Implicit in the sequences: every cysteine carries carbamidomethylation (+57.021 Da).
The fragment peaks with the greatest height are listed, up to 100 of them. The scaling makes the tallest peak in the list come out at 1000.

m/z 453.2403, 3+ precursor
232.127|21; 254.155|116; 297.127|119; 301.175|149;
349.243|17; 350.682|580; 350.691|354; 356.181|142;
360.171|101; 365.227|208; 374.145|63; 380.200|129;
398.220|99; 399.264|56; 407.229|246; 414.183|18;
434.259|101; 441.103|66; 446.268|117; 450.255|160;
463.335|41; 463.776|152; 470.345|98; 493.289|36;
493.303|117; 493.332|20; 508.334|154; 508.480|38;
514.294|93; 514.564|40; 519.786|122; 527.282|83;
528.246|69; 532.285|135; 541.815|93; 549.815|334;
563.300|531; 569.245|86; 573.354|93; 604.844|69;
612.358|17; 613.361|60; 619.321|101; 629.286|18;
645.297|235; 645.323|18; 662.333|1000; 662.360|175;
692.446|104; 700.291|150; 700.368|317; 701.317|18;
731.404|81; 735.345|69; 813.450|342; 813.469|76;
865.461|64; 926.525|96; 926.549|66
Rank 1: CVATLLHEMKR
Reliability: 0.99
Modified residues: only the fixed ones
Formula: C57H100N18O16S2
Matched intensity: 38%
Backbone bonds with an ion: 8 of 10
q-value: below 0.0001
Residues whose order the peaks leave open: C1-V2, K10-R11
Annotated peaks: y3 (434.259), y4 (563.300), y5 (700.368), y5^2+ (350.682), y6 (813.450), y6^2+ (407.229), y7 (926.525), y7^2+ (463.776), y8^2+ (514.294), y9^2+ (549.815), b7^2+ (398.220), b9^2+ (528.246), b4-18 (414.183), internal LHE (380.200), internal ATLL (399.264)

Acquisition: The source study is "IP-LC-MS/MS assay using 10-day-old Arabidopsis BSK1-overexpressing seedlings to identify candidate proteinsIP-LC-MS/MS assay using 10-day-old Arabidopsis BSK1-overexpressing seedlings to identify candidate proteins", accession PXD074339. The biological source of the sample is Arabidopsis thaliana. Sample details: material: seedlings; time: 10 days; extract: anti-GFP immunoprecipitation. Enzymatic digestion was performed using trypsin. These are CID spectra acquired on timsTOF Pro.